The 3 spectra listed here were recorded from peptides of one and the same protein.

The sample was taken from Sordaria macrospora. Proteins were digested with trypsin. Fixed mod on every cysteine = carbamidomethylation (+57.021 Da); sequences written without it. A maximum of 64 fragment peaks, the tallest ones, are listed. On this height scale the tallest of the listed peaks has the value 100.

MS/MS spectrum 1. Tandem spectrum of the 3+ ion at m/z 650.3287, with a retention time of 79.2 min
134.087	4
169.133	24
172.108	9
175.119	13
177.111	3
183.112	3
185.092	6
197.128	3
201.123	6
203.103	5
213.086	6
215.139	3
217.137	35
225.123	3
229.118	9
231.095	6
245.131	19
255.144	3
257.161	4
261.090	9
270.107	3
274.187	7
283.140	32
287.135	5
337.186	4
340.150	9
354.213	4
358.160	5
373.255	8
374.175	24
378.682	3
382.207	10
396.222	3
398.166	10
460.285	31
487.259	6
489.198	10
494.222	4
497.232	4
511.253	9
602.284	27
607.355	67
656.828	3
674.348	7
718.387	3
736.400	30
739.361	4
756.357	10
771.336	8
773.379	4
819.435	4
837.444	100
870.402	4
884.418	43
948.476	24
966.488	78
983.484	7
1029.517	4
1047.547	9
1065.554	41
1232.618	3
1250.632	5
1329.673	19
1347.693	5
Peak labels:
175.119 y_1 +R
274.187 y_2 +V
373.255 y_3 +V
460.285 y_4 +S
607.355 y_5 +F
736.400 y_6 +E
837.444 y_7 +T
966.488 y_8 +E
1065.554 y_9 +V
1250.632 y_11 +GQ
1347.693 y_12 +P
674.348 y_12²⁺
245.131 b_2 +IM
374.175 b_3 +E
487.259 b_4 +I
602.284 b_5 +D
756.357 b_7 +PG
884.418 b_8 +Q
983.484 b_9 +V
257.161 y_2-NH3
718.387 y_6-H2O
819.435 y_7-H2O
948.476 y_8-H2O
1047.547 y_9-H2O
1232.618 y_11-H2O
1329.673 y_12-H2O
217.137 a_2
185.092 int(DP-CO)
201.123 int(ID-CO)
203.103 int(ET-CO)
213.086 int(DP)
229.118 int(ID)
231.095 int(ET)
261.090 int(ME)
270.107 int(DPG)
283.140 int(PGQ)
340.150 int(EID-H2O)
358.160 int(EID)
382.207 int(PGQV)
398.166 int(DPGQ)
489.198 int(MEID)
511.253 int(PGQVE)
Match: IMEIDPGQVETEFSVVR
Posterior probability: 0.99
Not ruled out: nothing close

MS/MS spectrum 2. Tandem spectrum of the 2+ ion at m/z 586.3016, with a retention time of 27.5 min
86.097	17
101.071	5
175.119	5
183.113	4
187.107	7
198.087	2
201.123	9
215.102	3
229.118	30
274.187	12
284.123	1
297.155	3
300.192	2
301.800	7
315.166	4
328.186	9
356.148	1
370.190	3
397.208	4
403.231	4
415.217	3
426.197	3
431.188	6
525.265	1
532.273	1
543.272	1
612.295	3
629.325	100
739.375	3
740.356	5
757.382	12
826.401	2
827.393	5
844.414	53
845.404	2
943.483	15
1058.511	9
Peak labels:
175.119 y_1 +R
274.187 y_2 +V
403.231 y_3 +E
532.273 y_4 +E
629.325 y_5 +P
315.166 y_5²⁺
757.382 y_6 +Q
844.414 y_7 +S
943.483 y_8 +V
1058.511 y_9 +D
229.118 b_2 +LD
328.186 b_3 +V
415.217 b_4 +S
543.272 b_5 +Q
612.295 y_5-NH3
739.375 y_6-H2O
740.356 y_6-NH3
370.190 y_6-H2O²⁺
826.401 y_7-H2O
827.393 y_7-NH3
397.208 b_4-H2O
525.265 b_5-H2O
201.123 a_2
300.192 a_3
187.107 int(VS)
215.102 int(DV)
356.148 int(PEE)
86.097 imm. L/I
101.071 imm. Q
Match: LDVSQPEEVR
Posterior probability: 0.99
Not ruled out: nothing close

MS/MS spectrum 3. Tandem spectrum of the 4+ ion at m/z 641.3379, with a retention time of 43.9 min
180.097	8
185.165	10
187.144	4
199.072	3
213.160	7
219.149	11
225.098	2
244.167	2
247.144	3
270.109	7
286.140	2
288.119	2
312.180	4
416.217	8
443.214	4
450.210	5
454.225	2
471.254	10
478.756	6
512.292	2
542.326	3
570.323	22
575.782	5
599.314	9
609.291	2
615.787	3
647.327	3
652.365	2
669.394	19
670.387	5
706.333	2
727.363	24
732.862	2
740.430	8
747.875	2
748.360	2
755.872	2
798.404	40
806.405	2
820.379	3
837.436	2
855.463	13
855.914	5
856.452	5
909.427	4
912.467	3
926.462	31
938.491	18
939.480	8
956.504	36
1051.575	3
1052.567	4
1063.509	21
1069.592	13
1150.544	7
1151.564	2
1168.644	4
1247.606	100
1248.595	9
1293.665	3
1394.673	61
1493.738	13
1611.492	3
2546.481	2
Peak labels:
312.180 y_2 +HR
443.214 y_3 +M
599.314 y_5 +GV
727.363 y_7 +GA
798.404 y_8 +A
926.462 y_9 +Q
1063.509 y_10 +H
1150.544 y_11 +S
575.782 y_11²⁺
1247.606 y_12 +P
1394.673 y_13 +F
1493.738 y_14 +V
471.254 b_4
570.323 b_5 +V
669.394 b_6 +V
740.430 b_7 +A
855.463 b_8 +D
956.504 b_9 +T
478.756 b_9²⁺
1069.592 b_10 +L
1168.644 b_11 +V
909.427 y_9-NH3
615.787 y_12-NH3²⁺
454.225 b_4-NH3
652.365 b_6-NH3
837.436 b_8-H2O
938.491 b_9-H2O
939.480 b_9-NH3
1051.575 b_10-H2O
1052.567 b_10-NH3
542.326 a_5
185.165 int(LV-CO)
213.160 int(LV)
219.149 int(VF-CO)
225.098 int(SH)
247.144 int(VF)
270.109 int(ADT-H2O)
286.140 int(VAD)
288.119 int(ADT)
450.210 int(PSHQ)
Match: KENVVVADTLVFPSHQAGAGVMHR
Posterior probability: 0.99
Not ruled out: nothing close

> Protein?
Oxidoreductase (SMACR_03789, A0A8S9A365).

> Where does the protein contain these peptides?
LDVSQPEEVR (158-167), IMEIDPGQVETEFSVVR (305-321), KENVVVADTLVFPSHQAGAGVMHR (355-378).

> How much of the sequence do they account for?
51 out of 381 residues (13%).